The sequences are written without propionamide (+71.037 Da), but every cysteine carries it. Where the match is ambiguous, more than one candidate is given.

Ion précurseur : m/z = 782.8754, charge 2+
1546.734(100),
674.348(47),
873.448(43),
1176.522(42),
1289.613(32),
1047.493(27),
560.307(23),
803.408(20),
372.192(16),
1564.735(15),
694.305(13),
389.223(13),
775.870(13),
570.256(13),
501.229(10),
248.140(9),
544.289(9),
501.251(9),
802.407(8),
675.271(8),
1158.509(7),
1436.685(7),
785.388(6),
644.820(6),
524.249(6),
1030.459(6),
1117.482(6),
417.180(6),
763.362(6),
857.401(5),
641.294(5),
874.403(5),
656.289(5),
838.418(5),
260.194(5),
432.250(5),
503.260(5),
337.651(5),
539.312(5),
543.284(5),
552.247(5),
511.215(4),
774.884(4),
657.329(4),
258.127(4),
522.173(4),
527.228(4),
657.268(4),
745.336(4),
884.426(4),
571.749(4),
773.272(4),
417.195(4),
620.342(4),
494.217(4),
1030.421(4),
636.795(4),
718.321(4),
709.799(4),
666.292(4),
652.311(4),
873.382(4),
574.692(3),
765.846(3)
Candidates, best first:
* QFLECAQNQGDIK, 0.99
Modified residues: only the fixed ones | Elemental formula: C66H105N19O23S | Calculated mass: 1563.7351 Da | Error: +0.7 ppm | Explained intensity: 52% | Backbone bonds with an ion: 10 of 12 | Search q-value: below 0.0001 | Observed mass: 1563.736 Da
Identified fragments: y_6 674.348, y_8 873.448, y_10 1176.522, y_11 1289.613, y_9 1047.493, y_5 560.307, b_3-NH3 372.192, b_3 389.223, b_4-NH3 501.229, a_2 248.140, y_7 802.407, b_5-NH3 675.271, y_10-H2O 1158.509, y_12 1436.685, y_7-NH3 785.388, y_9^2 524.249, y_9-NH3 1030.459, internal-LEC 417.180, y_2 260.194, y_4 432.250, y_5-NH3 543.284, y_6-NH3 657.329, b_2-H2O 258.127, b_6-H2O 745.336, y_11-NH3^2 636.795, b_7-H2O 873.382

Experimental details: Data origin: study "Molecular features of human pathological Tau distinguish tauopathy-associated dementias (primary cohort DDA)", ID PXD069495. The biological source of the sample is Homo sapiens. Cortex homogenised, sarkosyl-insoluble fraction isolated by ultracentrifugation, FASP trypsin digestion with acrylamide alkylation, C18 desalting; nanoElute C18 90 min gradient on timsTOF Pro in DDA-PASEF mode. Conditions of this sample: material: cerebral cortex; clinical group: chronic traumatic encephalopathy; extract: sarkosyl-insoluble fraction. Enzyme used for proteolysis: trypsin. Instrument = timsTOF Pro.